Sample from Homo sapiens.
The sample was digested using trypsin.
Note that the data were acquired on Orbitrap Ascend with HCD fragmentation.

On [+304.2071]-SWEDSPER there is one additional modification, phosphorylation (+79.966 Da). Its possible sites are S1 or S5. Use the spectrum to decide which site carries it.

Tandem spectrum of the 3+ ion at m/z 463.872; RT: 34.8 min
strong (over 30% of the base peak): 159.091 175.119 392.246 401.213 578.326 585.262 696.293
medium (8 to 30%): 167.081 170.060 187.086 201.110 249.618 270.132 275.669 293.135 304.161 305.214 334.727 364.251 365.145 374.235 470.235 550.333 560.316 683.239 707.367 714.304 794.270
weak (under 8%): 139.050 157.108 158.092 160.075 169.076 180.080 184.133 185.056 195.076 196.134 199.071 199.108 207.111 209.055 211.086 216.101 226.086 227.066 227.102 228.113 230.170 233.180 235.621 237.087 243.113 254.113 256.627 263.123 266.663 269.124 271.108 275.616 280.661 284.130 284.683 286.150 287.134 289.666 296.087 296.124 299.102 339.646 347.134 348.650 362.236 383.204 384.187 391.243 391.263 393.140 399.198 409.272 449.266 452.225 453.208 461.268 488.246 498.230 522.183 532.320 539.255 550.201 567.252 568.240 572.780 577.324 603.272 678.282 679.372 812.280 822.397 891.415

The modification is located at S5, i.e. [+304.2071]-SWEDS[+79.9663]PER. It is S5, and not S1, that fits b1 at 392.246, b2 at 578.326 and b3 at 707.367.

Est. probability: 0.99
Fragment assignments: y5-H3PO4 = 585.262, b1 = 392.246, imm(W) = 159.091, y3 = 401.213, y1 = 175.119, b2 = 578.326, y6-H3PO4 = 714.304, y4-H3PO4 = 470.235, y2 = 304.161, a2 = 550.333, y5-H3PO4^2 = 293.135, whole tag = 305.214, b3 = 707.367, a1 = 364.251, b2-H2O = 560.316, y6-H2O = 794.270, y3^2 = 201.110, y5 = 683.239, y2-H2O = 286.150, a3 = 679.372, y4-H3PO4^2 = 235.621, y1-NH3 = 158.092, internal-PE = 227.102, y3-NH3 = 384.187, b5-H3PO4 = 891.415, b4 = 822.397, internal-PE-CO = 199.108, y3-H2O = 383.204, y1-H2O = 157.108, y4-H2O = 550.201, y2-NH3 = 287.134, y6 = 812.280